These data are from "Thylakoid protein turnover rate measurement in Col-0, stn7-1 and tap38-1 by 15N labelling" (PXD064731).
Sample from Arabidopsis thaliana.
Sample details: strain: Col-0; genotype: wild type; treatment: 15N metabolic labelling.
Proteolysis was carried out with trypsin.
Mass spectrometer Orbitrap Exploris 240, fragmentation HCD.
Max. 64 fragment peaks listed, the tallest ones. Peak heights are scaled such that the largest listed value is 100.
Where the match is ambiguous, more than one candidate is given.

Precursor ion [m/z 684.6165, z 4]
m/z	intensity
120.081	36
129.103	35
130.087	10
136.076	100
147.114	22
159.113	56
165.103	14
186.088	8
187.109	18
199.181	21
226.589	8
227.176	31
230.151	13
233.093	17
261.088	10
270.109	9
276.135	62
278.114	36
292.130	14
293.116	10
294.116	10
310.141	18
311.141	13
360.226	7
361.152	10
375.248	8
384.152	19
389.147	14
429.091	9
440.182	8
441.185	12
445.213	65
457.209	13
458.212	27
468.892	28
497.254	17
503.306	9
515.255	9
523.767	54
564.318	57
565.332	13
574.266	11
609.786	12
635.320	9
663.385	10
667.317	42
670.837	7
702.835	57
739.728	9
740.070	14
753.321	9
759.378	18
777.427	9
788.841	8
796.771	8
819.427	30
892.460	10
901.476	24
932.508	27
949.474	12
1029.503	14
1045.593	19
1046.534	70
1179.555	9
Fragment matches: 129.103: y1-18, 130.087: y1-17, 136.076: immonium Y, 147.114: y1, 261.088: b2-17, 278.114: b2, 389.147: b4-17, 739.728: b21^3, 777.427: y22^3, 819.427: y8, 901.476: y17^2, 932.508: y9, 1045.593: y10
Peptide matches:
  YNAGISVTKPDAC[+57.0215]LSIILGDKGDSLK, probable, 90%
Molecular formula: C119H199N31O40S
Theoretical neutral mass: 2734.4211 Da
Explained intensity: 25%
Measured neutral mass: 2734.437 Da